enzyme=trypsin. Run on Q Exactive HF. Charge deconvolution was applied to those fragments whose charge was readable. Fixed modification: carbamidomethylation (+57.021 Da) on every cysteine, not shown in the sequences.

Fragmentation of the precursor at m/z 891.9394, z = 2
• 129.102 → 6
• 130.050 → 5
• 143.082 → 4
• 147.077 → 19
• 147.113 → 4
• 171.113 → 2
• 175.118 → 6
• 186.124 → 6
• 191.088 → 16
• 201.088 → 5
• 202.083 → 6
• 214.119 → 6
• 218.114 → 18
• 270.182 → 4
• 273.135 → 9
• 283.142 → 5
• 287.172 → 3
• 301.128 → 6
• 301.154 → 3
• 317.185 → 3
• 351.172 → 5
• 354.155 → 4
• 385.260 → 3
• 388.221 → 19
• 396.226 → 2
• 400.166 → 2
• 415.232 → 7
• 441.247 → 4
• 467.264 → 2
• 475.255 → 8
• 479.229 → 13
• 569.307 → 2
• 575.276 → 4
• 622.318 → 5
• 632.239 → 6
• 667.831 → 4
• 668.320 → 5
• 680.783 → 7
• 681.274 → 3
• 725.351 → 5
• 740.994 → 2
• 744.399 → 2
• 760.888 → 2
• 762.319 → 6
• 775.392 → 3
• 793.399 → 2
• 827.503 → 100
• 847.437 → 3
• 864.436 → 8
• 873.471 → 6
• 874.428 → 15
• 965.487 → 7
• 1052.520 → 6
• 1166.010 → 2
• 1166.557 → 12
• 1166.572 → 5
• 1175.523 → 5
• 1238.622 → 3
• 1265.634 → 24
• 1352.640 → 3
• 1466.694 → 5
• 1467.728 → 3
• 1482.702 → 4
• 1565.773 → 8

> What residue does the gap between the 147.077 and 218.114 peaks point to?
The observed gap, 71.037, agrees with the residue mass of alanine (A), 71.037.

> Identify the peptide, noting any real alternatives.
AAANLQSHATSNVSNVAQ
P(correct): 0.99

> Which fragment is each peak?
147.077  y1
218.114  y2
317.185  y3
143.082  b2
214.119  b3
441.247  b5
569.307  b6
793.399  b8
864.436  b9
965.487  b10
1052.520  b11
1166.557  b12
1265.634  b13
1466.694  b15
1565.773  b16
130.050  y1-NH3
201.088  y2-NH3
775.392  b8-H2O
575.276  b12-NH3^2
667.831  b14-H2O^2
668.320  b14-NH3^2
725.351  b15-NH3^2
186.124  a3
283.142  internal-SNV-H2O
301.154  internal-SNV